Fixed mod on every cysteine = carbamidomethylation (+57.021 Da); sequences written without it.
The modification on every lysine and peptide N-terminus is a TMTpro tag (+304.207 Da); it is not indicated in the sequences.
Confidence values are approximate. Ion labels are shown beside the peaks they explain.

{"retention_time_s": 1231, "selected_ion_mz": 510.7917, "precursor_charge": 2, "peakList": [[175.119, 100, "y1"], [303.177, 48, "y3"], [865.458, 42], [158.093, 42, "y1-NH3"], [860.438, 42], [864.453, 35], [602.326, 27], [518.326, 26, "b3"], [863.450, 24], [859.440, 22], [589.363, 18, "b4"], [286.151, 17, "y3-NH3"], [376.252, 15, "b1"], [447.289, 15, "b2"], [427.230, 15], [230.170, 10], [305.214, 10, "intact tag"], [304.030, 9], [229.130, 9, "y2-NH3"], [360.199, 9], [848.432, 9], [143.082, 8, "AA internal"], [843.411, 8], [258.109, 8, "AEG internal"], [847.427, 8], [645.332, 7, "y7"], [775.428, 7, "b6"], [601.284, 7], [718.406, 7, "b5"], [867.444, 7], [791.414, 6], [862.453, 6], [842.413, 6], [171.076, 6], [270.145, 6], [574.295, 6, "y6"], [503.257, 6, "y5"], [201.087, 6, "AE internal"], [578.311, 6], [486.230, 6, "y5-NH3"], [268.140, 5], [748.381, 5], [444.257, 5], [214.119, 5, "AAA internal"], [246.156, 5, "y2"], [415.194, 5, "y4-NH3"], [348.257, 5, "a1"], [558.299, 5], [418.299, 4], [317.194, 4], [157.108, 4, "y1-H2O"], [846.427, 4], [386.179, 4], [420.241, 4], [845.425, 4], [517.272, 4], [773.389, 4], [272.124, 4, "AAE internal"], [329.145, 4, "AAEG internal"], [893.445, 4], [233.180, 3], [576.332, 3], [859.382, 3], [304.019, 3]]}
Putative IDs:
1. AAAAEGAR	99%
Theoretical neutral mass: 1019.5684 Da | Explained intensity: 51% | Backbone bonds with an ion: 7 of 7 | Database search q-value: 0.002 | Source protein: Mannosyl-oligosaccharide glucosidase (Mogs, O88941) | Precursor neutral mass: 1019.569 Da | Order not shown by the fragments: none

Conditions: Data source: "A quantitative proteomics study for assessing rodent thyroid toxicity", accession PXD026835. The sample comes from Rattus norvegicus. Conditions of this sample: strain: Wistar (RjHan:WI), male; material: liver; fraction: 2. Digested with trypsin. Acquisition details: instrument Q Exactive HF, fragmentation HCD.